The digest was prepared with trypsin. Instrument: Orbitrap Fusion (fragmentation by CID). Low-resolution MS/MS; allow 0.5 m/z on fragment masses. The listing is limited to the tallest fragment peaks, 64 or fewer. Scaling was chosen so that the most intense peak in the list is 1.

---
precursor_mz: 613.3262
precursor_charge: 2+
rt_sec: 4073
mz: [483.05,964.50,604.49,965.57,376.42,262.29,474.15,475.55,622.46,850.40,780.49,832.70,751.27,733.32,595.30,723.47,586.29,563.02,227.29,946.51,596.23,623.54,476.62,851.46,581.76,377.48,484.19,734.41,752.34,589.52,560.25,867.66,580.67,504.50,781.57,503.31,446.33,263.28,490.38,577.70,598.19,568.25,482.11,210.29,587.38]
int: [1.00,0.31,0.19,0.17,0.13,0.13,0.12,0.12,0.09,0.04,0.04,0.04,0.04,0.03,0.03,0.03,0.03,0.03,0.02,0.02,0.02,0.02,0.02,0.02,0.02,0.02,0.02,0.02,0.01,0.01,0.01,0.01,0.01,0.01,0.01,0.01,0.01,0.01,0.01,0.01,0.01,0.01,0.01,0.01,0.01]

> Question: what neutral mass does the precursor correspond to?
First m/z − 1.00728, then × 2: 1224.638 Da.

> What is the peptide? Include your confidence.
TC(cam)PSGTFVK(tmt) [99%]

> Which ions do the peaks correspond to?
262.29 b2 | 376.42 y1 | 377.48 y1+i | 474.15 y7-18(2+) | 475.55 y2 | 476.62 y2+i | 483.05 y7(2+) | 563.02 y8(2+) | 586.29 b6-18 | 587.38 b6-18+i | 622.46 y3 | 623.54 y3+i | 723.47 y4 | 733.32 b7-18 | 734.41 b7-18+i | 751.27 b7 | 752.34 b7+i | 780.49 y5 | 781.57 y5+i | 850.40 b8 | 851.46 b8+i | 946.51 y7-18 | 964.50 y7 | 965.57 y7+i